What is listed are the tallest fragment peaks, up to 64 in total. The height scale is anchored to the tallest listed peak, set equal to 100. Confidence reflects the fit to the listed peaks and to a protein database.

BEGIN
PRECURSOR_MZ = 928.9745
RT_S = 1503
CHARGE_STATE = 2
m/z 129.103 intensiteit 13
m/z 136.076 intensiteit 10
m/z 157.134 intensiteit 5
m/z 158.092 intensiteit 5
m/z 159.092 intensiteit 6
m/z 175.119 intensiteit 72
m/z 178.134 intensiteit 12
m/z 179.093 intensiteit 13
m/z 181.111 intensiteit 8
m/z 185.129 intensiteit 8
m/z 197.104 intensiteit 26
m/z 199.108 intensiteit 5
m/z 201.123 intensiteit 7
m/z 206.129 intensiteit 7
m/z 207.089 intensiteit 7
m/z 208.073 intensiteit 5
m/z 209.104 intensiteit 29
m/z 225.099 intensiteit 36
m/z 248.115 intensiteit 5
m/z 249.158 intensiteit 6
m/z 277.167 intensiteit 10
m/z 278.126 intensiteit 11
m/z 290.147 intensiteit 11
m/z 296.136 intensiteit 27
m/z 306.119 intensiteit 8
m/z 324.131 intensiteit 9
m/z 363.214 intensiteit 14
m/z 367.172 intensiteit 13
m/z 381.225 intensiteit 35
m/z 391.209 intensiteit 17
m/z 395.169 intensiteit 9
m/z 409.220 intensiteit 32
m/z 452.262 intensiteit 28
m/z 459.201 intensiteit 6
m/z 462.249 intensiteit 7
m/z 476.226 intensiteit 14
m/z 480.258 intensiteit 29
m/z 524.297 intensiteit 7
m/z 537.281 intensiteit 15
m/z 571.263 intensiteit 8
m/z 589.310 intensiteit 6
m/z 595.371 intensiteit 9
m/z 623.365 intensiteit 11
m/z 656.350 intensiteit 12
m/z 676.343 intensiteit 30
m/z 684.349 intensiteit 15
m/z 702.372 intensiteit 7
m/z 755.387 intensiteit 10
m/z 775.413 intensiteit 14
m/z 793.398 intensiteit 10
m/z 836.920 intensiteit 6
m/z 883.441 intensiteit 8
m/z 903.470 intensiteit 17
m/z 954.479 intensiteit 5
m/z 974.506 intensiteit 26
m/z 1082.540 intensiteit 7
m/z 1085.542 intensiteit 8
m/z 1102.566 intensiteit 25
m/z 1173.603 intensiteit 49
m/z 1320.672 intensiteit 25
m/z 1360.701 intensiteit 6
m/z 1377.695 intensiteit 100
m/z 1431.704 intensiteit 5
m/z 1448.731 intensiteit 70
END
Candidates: {"LASHAGFAQAQVSLWDR": 0.99}
Formula: C83H125N25O24
Intensity explained: 83%
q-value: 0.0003
Source protein: Putative Vitamin B12 transporter BtuB (NITMOv2_1830, A0A0K2GBC1)
Precursor neutral mass: 1855.934 Da
Residues whose order the peaks leave open: L1-A2
Ions assigned: 157.13: a2, 158.09: y1-NH3, 159.09: immonium W, 175.12: y1, 185.13: b2, 197.10: int. SH-CO, 201.12: int. SL, 207.09: int. SH-H2O, 209.10: int. HA, 225.10: int. SH, 278.13: int. ASH-H2O, 290.15: y2, 296.14: int. ASH, 367.17: int. ASHA, 381.23: a4, 391.21: b4-H2O, 409.22: b4, 452.26: a5, 459.20: y3-NH3, 462.25: b5-H2O, 476.23: y3, 480.26: b5, 537.28: b6, 589.31: y4, 656.35: a7, 676.34: y5, 684.35: b7, 755.39: b8, 775.41: y6, 793.40: y14²⁺, 836.92: y15²⁺, 883.44: b9, 903.47: y7, 954.48: b10, 974.51: y8, 1082.54: b11, 1085.54: y9-NH3, 1102.57: y9, 1173.60: y10, 1320.67: y11, 1377.70: y12, 1431.70: y13-NH3, 1448.73: y13

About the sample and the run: The analysed material came from Nitrospira moscoviensis. Sample details: strain: M-1; genome: NZ_CP011801.1; material: cells; medium: NOB mineral salts medium with nitrite; setting: membrane bioreactor, steady state; extract: membrane protein fraction (DDM solubilised). Protease for the digest: trypsin. MS instrument: Q Exactive.